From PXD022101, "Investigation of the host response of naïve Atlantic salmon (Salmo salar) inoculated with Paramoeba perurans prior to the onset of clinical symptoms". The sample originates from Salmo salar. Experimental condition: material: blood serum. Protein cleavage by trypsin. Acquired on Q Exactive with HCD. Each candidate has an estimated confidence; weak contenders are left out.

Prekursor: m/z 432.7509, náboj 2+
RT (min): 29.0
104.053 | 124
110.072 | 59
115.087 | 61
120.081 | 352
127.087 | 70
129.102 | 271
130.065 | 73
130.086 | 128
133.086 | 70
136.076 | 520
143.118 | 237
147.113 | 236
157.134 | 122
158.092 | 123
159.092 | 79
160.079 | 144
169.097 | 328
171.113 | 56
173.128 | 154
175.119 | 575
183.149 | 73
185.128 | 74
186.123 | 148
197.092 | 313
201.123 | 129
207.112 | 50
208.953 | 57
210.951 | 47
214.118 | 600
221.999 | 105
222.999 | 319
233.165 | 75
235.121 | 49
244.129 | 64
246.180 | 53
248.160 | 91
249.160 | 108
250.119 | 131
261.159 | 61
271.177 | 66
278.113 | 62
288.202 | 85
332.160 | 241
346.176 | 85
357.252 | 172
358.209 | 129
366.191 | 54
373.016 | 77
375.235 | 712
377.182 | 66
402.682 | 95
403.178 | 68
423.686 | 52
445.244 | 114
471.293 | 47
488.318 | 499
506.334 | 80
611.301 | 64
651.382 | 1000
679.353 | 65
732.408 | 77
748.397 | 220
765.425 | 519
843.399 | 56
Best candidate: VNYLSLR - 99%
PTMs: none | Calculated monoisotopic mass: 863.4865 Da | Intensity explained: 55% | Species: Salmo salar | Order taken from the database: none
Ion assignments:
mz,ion
651.38,y5+
375.24,y3+
214.12,b2+
175.12,y1+
136.08,Y immonium
765.43,y6+
488.32,y4+
197.09,b2-NH3+
748.40,y6-NH3+
173.13,int. LS-CO
186.12,a2+
250.12,int. NY-CO
201.12,int. LS
358.21,y3-NH3+
158.09,y1-NH3+
288.20,y2+
377.18,b3+
271.18,y2-NH3+
278.11,int. NY
471.29,y4-NH3+